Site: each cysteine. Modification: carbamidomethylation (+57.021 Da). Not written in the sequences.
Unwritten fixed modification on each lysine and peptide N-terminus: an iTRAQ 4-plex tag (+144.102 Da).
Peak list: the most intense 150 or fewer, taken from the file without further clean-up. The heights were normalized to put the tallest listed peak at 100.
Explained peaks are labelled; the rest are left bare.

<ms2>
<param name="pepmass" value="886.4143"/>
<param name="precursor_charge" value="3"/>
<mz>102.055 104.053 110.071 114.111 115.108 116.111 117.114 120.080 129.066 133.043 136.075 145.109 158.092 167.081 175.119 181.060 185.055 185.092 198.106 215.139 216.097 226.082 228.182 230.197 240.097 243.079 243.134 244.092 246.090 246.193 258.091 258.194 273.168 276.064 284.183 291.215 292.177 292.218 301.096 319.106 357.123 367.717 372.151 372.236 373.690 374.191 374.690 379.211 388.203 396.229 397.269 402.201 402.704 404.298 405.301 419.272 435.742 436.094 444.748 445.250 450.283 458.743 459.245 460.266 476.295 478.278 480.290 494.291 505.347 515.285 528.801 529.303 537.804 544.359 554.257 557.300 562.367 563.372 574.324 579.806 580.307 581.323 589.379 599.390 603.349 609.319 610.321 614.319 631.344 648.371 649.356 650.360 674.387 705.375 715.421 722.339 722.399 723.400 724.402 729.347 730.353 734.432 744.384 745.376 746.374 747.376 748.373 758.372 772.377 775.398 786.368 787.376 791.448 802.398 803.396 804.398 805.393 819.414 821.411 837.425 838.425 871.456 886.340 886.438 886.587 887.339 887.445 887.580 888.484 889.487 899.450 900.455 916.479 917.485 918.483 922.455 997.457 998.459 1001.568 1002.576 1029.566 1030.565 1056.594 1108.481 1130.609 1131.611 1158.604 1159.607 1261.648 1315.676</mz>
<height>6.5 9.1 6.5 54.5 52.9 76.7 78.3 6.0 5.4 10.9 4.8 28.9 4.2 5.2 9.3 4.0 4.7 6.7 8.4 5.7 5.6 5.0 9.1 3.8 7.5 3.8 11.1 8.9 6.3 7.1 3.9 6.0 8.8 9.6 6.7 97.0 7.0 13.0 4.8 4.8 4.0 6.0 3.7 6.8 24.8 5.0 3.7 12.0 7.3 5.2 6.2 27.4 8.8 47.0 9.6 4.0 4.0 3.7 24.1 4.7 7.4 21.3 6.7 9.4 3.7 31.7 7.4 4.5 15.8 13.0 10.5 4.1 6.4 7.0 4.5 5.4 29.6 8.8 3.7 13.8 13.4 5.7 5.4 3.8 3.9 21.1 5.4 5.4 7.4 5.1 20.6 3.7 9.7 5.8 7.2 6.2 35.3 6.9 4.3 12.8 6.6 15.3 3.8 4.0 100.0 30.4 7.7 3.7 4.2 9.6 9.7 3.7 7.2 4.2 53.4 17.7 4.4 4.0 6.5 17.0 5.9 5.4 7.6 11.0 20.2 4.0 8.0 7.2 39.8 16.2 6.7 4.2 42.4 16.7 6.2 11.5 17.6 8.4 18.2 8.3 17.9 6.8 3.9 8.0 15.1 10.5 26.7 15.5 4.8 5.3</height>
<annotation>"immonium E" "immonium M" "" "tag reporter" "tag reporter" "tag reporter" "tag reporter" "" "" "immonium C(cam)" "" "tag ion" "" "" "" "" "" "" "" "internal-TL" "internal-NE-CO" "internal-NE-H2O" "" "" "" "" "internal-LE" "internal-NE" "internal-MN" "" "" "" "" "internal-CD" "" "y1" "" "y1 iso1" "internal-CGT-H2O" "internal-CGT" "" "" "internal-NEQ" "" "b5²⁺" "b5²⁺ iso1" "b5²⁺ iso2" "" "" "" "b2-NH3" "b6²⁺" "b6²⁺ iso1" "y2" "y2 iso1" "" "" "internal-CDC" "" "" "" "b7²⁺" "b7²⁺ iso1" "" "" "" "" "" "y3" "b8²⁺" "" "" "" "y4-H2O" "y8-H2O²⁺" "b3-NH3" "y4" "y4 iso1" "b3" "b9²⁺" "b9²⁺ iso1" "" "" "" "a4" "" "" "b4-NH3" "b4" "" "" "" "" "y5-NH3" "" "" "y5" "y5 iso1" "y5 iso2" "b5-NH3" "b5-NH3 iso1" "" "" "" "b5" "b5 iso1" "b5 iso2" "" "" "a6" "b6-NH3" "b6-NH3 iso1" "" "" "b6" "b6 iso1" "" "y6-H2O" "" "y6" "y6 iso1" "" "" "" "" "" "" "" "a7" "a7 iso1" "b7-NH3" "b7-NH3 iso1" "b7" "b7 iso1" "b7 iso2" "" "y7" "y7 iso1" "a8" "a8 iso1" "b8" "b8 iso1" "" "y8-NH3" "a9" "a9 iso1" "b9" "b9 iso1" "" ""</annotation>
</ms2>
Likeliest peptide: RICGN(deam)GILEMNEQCDCGTLK
Chance of being right: 0.99
Modified residues: deamidation on N5
Chemical formula: C101[13C]6H181N31[15N]2O37S4
Calculated monoisotopic mass: 2656.2321 Da
Bonds covered: 14 of 19
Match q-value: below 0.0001
Protein: Disintegrin and metalloproteinase domain-containing protein 5 (Adam5, Q3TTE0)
Location: 389-408
Stretches of unproven order: R1-C3, M10-Q13

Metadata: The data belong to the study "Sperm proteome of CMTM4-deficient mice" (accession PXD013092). This one is from Mus musculus. Conditions of this sample: material: sperm; itraq mix: Cmtm4 knockout and wild type. Cleavage enzyme: trypsin. Note that the instrument was Q Exactive.